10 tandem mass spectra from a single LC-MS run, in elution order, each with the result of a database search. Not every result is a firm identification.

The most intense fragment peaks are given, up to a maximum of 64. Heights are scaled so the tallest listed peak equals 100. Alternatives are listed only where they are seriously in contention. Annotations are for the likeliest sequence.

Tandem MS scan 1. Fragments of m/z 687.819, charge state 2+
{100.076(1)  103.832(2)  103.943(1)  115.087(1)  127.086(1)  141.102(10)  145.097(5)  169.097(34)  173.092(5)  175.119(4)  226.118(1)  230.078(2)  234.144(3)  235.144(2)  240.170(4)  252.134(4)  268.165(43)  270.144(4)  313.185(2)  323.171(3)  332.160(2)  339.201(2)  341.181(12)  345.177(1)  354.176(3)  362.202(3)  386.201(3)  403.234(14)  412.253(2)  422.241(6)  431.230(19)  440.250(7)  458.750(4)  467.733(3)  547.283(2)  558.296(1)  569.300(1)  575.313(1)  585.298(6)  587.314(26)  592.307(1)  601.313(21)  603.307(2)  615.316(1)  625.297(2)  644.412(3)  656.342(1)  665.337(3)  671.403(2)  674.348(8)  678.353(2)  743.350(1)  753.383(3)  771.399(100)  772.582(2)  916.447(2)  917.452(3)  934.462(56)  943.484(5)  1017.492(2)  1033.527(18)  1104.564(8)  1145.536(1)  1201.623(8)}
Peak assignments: nothing assigned
Plausible peptides: unassigned

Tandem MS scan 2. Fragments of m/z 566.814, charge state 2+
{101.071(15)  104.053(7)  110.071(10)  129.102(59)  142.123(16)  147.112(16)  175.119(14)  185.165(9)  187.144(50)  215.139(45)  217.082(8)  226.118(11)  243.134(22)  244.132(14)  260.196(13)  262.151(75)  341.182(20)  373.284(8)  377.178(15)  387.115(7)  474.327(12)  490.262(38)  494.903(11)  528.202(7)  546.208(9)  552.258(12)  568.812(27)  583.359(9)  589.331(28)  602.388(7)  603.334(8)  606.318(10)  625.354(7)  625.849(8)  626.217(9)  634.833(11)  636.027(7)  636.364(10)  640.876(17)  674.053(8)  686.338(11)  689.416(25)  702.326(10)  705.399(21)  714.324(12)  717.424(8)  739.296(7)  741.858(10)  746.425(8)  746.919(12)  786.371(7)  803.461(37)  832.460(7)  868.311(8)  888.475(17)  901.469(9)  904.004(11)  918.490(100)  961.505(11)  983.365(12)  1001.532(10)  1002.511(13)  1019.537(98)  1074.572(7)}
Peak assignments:
- y8+, 918.490
- y9+, 1019.537
- y1-H2O+, 129.102
- a2+, 187.144
- b2+, 215.139
- y7+, 803.461
- y6+, 689.416
- y1+, 147.112
- immonium Q, 101.071
- y2+, 260.196
- y9-NH3+, 1002.511
- y4+, 474.327
- y9-H2O+, 1001.532
- y8-NH3+, 901.469
- y3+, 373.284
- y5+, 602.388
Plausible peptides:
  ITDNSQTILK [0.98]
Share of listed intensity explained: 45%

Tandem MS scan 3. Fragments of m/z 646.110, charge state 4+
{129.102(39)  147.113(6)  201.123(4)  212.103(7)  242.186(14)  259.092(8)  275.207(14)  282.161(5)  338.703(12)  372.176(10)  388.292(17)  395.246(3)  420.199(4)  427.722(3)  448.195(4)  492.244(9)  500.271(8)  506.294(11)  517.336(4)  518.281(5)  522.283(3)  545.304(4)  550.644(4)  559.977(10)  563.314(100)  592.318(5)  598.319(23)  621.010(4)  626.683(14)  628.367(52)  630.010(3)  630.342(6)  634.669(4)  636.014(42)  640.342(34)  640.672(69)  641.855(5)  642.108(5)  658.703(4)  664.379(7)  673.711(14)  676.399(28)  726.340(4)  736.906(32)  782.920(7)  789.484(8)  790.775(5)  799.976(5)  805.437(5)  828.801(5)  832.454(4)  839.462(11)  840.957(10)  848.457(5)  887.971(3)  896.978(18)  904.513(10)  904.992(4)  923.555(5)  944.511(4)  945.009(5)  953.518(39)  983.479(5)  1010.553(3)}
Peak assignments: nothing assigned
Plausible peptides: no confident match

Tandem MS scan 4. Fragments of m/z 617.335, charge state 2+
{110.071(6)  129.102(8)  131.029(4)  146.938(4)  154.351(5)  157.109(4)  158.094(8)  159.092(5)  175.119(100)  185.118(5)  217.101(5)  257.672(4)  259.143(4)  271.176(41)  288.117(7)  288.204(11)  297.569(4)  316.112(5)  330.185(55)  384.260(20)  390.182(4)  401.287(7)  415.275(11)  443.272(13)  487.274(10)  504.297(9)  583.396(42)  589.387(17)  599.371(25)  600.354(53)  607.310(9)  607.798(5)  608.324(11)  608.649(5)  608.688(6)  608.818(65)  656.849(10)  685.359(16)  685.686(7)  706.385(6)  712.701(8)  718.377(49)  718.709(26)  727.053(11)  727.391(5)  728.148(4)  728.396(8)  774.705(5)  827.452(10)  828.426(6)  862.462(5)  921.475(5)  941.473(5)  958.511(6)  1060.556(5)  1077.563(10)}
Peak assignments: nothing assigned
Plausible peptides: unassigned

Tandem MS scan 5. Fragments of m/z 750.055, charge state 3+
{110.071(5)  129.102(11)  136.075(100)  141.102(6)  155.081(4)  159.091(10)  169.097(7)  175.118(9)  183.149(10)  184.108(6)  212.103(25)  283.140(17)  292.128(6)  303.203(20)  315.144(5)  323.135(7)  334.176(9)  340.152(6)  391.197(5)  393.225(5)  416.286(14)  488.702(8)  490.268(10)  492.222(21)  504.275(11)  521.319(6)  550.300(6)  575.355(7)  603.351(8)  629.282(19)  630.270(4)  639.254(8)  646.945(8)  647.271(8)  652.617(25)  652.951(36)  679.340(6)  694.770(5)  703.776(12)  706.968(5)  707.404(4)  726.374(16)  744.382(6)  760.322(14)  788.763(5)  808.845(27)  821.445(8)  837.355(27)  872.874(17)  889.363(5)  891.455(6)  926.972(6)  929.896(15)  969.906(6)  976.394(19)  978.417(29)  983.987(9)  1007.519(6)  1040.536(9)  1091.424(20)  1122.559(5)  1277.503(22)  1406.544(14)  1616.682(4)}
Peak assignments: nothing assigned
Plausible peptides: unidentified
Some peaks fit a peptide that may have been co-isolated: GAYPNAGPIEWDSEMHGMER (3+), giving y1+ 175.118, b3+ 292.128, y4+ 492.222, y5+ 629.282, y6+ 760.322, y7+ 889.363, y8+ 976.394, y9+ 1091.424, y10+ 1277.503, y11+ 1406.544, y13+ 1616.682

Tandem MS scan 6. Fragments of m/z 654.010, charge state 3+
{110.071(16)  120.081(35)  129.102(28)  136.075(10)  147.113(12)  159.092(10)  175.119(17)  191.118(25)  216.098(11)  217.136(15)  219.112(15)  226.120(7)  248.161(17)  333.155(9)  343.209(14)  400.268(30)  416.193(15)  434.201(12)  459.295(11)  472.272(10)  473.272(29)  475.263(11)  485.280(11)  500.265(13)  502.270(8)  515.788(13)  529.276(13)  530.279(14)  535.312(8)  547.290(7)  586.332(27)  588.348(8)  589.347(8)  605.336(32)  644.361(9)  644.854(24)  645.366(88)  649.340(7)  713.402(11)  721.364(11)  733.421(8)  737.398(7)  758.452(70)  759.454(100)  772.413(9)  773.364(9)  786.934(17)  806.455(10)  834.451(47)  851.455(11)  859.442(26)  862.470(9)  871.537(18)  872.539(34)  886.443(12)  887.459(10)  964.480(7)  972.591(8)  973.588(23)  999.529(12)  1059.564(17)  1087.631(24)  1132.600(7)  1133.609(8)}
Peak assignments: nothing assigned
Plausible peptides: not identified
Some peaks fit a peptide that may have been co-isolated: AFNTLIGLNSVR (2+), giving y1+ 175.119, b2+ 219.112, b3+ 333.155, b4+ 434.201, y4+ 475.263, b5+ 547.290, y5+ 588.348, y6+ 645.366, y7+ 758.452, y8+ 871.537

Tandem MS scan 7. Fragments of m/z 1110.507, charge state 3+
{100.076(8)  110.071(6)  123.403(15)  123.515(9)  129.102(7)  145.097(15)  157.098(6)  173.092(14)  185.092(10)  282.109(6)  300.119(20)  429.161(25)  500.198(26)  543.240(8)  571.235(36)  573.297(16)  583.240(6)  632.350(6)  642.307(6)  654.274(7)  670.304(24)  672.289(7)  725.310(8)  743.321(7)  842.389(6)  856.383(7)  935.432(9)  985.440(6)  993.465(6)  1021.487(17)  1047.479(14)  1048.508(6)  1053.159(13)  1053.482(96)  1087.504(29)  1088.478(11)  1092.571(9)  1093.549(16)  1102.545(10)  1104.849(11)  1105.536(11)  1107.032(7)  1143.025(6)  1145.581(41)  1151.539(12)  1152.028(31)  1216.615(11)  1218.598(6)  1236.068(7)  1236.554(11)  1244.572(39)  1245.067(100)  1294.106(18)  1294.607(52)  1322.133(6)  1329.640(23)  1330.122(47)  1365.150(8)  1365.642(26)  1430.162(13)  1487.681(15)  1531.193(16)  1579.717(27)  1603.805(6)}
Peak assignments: nothing assigned
Plausible peptides: unassigned

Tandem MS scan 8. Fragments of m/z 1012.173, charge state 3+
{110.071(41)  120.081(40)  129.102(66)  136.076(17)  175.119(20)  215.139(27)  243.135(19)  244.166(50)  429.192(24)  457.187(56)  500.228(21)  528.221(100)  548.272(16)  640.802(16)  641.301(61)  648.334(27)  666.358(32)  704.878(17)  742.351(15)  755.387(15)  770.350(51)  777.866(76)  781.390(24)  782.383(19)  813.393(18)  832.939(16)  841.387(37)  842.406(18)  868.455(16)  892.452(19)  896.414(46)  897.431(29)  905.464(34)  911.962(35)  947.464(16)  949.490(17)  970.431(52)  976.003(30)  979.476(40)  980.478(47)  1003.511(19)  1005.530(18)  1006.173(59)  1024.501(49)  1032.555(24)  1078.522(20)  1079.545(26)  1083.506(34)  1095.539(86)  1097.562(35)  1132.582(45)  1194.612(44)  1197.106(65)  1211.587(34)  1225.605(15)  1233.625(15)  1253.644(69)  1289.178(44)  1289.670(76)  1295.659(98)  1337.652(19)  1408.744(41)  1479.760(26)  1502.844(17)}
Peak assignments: nothing assigned
Plausible peptides: not identified
Some peaks fit a peptide that may have been co-isolated: STMHALEAEIQSANAAITVAKDDLNYTR (3+), giving y1+ 175.119, b4+ 457.187, b5+ 528.221, y5+ 666.358, b7+ 770.350, b8+ 841.387, y7+ 896.414, b9+ 970.431, y8+ 1024.501, y9+ 1095.539, y10+ 1194.612, y11+ 1295.659, y12+ 1408.744

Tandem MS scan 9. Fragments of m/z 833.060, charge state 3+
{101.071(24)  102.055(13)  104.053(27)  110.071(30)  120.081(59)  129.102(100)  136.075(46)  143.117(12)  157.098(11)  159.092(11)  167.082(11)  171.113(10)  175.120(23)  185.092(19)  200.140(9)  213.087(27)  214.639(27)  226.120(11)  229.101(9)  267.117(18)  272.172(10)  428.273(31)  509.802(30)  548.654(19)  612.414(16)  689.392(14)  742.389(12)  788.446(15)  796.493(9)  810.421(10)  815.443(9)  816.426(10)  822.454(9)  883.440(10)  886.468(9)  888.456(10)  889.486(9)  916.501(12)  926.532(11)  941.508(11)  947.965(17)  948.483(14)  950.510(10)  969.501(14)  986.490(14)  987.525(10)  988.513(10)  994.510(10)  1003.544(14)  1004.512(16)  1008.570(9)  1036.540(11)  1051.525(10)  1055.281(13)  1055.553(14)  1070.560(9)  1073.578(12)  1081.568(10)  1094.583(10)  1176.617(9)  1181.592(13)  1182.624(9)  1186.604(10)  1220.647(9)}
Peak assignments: nothing assigned
Plausible peptides: unidentified

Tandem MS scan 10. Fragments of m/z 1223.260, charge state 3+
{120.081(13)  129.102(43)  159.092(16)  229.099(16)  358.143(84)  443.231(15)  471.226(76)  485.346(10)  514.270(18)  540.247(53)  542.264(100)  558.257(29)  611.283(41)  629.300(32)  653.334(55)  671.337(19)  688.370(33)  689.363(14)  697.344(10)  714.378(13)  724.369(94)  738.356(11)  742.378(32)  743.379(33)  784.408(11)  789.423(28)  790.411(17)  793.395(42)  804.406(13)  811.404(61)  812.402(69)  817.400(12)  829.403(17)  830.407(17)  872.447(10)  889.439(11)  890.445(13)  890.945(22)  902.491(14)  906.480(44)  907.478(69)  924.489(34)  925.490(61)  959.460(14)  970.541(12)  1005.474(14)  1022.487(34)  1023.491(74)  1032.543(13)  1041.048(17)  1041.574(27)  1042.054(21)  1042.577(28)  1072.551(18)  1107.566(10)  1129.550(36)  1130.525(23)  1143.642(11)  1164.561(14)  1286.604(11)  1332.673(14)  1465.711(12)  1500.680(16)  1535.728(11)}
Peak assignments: nothing assigned
Plausible peptides: unassigned

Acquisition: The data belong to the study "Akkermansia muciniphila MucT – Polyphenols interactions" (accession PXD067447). The analysed material came from Akkermansia muciniphila ATCC BAA-835. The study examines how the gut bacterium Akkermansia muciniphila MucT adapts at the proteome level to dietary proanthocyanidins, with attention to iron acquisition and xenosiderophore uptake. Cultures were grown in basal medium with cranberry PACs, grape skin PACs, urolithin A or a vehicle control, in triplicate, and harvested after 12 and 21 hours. Experimental condition: strain: MucT (ATCC BAA-835); material: cells; medium: basal medium; treatment: vehicle control; time: 21 h. The digesting enzyme was trypsin. Precursors were fragmented using HCD; instrument: Orbitrap Exploris 480.